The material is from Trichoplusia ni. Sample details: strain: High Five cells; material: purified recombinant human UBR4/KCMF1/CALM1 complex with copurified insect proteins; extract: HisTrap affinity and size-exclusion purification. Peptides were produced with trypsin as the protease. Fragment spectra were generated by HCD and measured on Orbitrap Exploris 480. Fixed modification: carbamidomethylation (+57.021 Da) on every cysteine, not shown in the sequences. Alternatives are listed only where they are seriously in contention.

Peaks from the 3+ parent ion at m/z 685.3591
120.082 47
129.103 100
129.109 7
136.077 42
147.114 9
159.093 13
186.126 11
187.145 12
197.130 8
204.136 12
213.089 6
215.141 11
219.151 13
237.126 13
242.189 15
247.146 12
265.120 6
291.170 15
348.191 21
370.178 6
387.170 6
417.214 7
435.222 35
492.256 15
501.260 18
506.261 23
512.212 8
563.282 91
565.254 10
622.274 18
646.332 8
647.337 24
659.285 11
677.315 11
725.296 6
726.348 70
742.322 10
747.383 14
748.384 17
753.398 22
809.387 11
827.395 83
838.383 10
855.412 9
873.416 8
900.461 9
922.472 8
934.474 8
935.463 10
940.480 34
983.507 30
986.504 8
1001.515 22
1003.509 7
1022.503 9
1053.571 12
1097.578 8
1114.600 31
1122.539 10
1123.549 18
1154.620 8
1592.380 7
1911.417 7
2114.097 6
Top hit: KLPDGQNFTLLTYGASGSGK
Reliability: almost certain, 99%
Lower-ranked matches: n/a
Mods: none
Molecular formula: C91H144N24O30
Calculated mass: 2053.0480 Da
Precursor error: +3.6 ppm
Bonds covered: 14 of 19
Source protein: Kinesin-like protein KIF20B isoform X1 (LOC113499871, A0A7E5W7P1)
Protein positions: 131-150
Species: Trichoplusia ni
Precursor neutral mass: 2053.055 Da
Matched peaks: y1-H2O (129.103), y7 (563.282), y9 (827.395), y8 (726.348), imm(F) (120.082), imm(Y) (136.077), y5 (435.222), y10 (940.480), b10 (1114.600), b9-H2O (983.507), y6 (506.261), b9 (1001.515), b7 (753.398), y4 (348.191), b9^2+ (501.260), b2 (242.189), b9-H2O^2+ (492.256), y3 (291.170), int(TY-CO) (237.126), y2 (204.136), b5-H2O^2+ (247.146), y11 (1053.571), int(TL-CO) (187.145), int(TL) (215.141), y9-H2O (809.387), int(PDGQNF) (659.285), y2-H2O (186.126), b8 (900.461), y1 (147.114), y12 (1154.620), b10-NH3 (1097.578), y10-H2O (922.472), int(TL-H2O) (197.130), int(PDGQN) (512.212), y5-H2O (417.214), int(PD) (213.089), int(TY) (265.120)